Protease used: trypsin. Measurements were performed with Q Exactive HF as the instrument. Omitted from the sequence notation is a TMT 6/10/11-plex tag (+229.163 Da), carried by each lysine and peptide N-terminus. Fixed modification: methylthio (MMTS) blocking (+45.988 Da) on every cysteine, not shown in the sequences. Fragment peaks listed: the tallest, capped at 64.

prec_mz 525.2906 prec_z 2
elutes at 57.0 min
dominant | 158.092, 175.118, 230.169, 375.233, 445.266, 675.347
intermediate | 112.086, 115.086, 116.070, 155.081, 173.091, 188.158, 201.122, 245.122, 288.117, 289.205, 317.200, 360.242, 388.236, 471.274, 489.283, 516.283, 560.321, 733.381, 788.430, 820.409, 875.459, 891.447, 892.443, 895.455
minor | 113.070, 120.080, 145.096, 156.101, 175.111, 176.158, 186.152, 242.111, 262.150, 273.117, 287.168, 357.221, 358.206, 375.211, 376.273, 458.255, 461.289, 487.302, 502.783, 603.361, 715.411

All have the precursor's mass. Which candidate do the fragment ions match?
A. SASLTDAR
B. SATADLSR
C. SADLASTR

(B)
b and y ions with a match: 5 for A, 11 for B and 5 for C.

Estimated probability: 99%
Identified fragments: {"Imm-R-NH3": 112.086, "AT-CO internal": 145.096, "AT-H2O internal": 155.081, "y1-NH3+": 158.092, "AT internal": 173.091, "y1+": 175.118, "LS internal": 201.122, "cleaved tag": 230.169, "y2-NH3+": 245.122, "y2+": 262.150, "TAD internal": 288.117, "a1+": 289.205, "b1+": 317.200, "y3-H2O+": 357.221, "y3-NH3+": 358.206, "a2+": 360.242, "y3+": 375.233, "b2+": 388.236, "a3+": 461.289, "b3-H2O+": 471.274, "b3+": 489.283, "precursor-H2O++": 516.283, "b4+": 560.321, "b5+": 675.347, "y7+": 733.381, "b6+": 788.430, "b7+": 875.459}